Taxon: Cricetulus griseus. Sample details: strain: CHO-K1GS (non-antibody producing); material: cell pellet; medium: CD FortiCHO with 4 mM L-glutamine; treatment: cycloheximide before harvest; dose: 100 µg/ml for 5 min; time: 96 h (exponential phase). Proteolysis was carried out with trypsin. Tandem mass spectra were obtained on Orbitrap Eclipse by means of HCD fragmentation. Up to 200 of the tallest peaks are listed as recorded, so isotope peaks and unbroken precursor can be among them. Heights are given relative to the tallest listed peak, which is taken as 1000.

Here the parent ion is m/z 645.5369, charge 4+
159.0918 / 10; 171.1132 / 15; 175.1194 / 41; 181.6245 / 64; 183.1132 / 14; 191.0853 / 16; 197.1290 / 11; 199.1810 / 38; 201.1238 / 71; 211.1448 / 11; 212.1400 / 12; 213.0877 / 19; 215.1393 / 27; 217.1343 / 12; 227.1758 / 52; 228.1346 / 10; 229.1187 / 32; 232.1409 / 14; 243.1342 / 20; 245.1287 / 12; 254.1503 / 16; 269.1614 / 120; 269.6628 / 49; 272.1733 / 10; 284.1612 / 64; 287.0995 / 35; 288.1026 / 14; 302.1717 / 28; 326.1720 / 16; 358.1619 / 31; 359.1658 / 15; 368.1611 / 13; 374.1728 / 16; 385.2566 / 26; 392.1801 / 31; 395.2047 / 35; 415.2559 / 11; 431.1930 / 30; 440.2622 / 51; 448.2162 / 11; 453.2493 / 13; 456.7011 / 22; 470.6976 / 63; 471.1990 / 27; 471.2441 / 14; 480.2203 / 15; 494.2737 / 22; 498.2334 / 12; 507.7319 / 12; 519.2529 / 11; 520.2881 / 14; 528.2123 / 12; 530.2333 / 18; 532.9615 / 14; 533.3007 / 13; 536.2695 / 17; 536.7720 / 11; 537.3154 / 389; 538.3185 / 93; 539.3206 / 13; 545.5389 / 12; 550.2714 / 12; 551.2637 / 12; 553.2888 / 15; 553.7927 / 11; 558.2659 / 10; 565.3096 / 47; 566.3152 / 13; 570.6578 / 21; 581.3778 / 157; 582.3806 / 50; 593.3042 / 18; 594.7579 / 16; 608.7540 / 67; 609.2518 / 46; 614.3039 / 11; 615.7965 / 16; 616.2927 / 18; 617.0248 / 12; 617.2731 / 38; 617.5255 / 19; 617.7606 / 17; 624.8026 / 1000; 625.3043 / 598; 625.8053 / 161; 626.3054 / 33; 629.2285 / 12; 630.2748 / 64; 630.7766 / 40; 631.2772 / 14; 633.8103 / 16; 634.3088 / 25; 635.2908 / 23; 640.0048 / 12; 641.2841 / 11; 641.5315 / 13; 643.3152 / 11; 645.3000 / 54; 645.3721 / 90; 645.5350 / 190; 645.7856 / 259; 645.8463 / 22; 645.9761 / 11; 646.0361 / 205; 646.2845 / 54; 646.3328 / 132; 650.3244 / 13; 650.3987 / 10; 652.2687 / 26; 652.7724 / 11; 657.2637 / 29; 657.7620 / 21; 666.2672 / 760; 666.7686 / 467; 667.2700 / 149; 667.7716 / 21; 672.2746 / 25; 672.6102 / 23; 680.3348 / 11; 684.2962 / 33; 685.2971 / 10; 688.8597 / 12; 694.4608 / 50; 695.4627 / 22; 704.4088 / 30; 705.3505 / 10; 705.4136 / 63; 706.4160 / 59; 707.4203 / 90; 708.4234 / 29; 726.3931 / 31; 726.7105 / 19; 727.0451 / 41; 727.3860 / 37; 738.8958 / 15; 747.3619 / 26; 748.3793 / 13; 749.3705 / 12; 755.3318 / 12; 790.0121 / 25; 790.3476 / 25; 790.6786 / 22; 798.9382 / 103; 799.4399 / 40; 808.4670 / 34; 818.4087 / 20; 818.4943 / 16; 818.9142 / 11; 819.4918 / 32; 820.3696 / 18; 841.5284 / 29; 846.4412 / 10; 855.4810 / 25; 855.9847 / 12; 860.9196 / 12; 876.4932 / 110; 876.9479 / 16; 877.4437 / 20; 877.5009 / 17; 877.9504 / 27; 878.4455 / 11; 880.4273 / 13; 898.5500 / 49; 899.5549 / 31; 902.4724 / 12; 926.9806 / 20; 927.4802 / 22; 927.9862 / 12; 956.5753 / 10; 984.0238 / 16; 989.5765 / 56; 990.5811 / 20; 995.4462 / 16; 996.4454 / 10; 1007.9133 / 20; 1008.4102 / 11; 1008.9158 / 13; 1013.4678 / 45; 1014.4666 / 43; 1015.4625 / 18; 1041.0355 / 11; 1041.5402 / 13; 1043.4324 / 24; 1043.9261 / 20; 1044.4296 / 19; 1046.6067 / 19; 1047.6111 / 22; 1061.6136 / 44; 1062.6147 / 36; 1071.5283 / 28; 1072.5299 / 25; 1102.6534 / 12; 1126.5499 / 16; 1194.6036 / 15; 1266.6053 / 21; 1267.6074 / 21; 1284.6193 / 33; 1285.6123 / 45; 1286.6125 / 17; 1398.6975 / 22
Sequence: GGPPFAFVEFEDPRDAEDAVYGR and a calcium ion in place of two protons (+37.947 Da), position not fixed by the fragments
Probability correct: 0.40
Fragment ions:
* 175.1194 = y1
* 232.1409 = y2
* 395.2047 = y3
* 494.2737 = y4
* 565.3096 = y5
* 680.3348 = y6
* 995.4462 = y9
* 624.8026 = y11^2
* 820.3696 = y14^2
* 790.0121 = y20^3
* 617.0248 = y21^4
* 631.2772 = y22^4
* 1007.9133 = b18^2
* 1043.4324 = b19^2
* 615.7965 = y11-18^2
* 616.2927 = y11-17^2
* 641.2841 = precursor-17^4
* 645.5350 = precursor^4
* 498.2334 = int EDPR
* 684.2962 = int PRDAED
* 566.3152 = y5 isotope
* 625.3043 = y11^2 isotope
* 625.8053 = y11^2 2nd isotope
* 626.3054 = y11^2 3rd isotope
* 641.5315 = precursor-17^4 isotope
* 645.7856 = precursor^4 isotope
* 646.0361 = precursor^4 2nd isotope
* 646.2845 = precursor^4 3rd isotope
* 685.2971 = int PRDAED isotope
* 790.3476 = y20^3 isotope
* 790.6786 = y20^3 2nd isotope
* 996.4454 = y9 isotope
* 1008.4102 = b18^2 isotope
* 1008.9158 = b18^2 2nd isotope
* 1043.9261 = b19^2 isotope
* 1044.4296 = b19^2 2nd isotope